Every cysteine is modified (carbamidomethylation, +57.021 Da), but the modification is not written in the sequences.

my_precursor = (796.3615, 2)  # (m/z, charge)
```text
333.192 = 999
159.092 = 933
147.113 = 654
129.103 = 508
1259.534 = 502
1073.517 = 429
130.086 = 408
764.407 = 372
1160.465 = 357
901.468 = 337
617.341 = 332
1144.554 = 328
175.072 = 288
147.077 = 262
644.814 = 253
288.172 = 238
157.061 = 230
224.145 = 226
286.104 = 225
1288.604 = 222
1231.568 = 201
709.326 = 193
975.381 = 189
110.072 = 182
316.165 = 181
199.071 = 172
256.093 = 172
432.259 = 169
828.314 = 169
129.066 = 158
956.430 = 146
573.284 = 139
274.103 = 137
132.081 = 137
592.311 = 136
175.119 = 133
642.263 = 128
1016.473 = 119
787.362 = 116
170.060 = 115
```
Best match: SSEGSAGDHFGQVWK
Reliability: secure, 99%
Modifications: none
Monoisotopic mass: 1590.7063 Da
Mass error: +1.4 ppm
Matched intensity: 85%
Backbone bonds with an ion: 11 of 14
Precursor neutral mass: 1590.708 Da
Explained peaks:
110.072: imm H
129.066: int(AG)
129.103: y1-H2O
130.086: y1-NH3
147.077: a2
147.113: y1
157.061: b2-H2O
159.092: imm W
175.072: b2
256.093: int(SEG-H2O)
274.103: int(SEG)
286.104: b3-H2O
316.165: y2-NH3
333.192: y2
432.259: y3
617.341: y5
644.814: y12^2
709.326: y13^2
764.407: y6
787.362: p-H2O^2
828.314: b9
901.468: y7
975.381: b10
1073.517: y9
1144.554: y10
1160.465: b12
1231.568: y11
1259.534: b13
1288.604: y12

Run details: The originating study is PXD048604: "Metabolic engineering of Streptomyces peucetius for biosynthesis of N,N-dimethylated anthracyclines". Sample source (organism): Streptomyces peucetius subsp. caesius. For digestion, trypsin was used. Which instrument and fragmentation? Q Exactive HF and HCD.